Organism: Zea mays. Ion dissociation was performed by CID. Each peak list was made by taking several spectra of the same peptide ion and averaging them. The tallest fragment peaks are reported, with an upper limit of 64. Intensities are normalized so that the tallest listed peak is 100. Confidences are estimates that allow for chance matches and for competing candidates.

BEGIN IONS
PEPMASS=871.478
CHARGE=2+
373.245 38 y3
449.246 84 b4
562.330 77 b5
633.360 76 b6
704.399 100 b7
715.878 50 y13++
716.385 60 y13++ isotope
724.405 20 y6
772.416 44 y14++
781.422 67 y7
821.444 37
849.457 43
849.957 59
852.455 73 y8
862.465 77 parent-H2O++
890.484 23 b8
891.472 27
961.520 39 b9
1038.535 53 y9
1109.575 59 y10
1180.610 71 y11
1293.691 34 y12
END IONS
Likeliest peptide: TPLHLAAWAGHVDVVR
Reliability: very high, 99%
Modified residues: none | Chemical formula: C80H124N24O20 | Backbone bonds with an ion: 10 of 15